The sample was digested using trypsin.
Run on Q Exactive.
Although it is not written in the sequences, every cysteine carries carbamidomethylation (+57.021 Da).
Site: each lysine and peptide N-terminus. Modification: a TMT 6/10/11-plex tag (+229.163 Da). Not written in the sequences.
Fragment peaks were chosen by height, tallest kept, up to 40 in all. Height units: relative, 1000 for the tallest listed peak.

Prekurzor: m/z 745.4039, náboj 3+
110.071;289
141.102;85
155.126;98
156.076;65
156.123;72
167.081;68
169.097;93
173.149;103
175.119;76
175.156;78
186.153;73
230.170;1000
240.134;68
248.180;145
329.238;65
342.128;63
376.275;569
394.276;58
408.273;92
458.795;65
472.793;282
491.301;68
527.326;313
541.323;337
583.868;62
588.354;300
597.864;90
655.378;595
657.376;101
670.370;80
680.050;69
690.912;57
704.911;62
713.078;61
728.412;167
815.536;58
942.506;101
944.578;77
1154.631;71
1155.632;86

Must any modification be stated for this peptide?
Yes; phosphorylation on S10.

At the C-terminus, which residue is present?
That is lysine (K).

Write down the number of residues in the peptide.
Residues: 13.

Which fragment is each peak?
376.275 is y1 +K, 491.301 is y2 +D, 588.354 is y3 +P, 329.238 is b1 +V, 815.536 is b3 +KE, 408.273 is b3^2, 944.578 is b4 +E, 472.793 is b4^2, 541.323 is b5^2 +H, 597.864 is b6^2 +L, 655.378 is b7^2 +D, 704.911 is b8^2 +V, 657.376 is y4-H3PO4, 728.412 is y5-H3PO4, 942.506 is y7-H3PO4, 110.071 is immonium H, 230.170 is whole tag

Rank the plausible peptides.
{"VKEEHLDVAS[Phospho]PDK": "very high"}

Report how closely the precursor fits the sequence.
Taking 745.4061 as the calculated m/z, the error equals -2.9 ppm.

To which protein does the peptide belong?
Lethal(3)malignant brain tumor-like protein 2 (L3MBTL2, Q969R5), residues 674 to 686.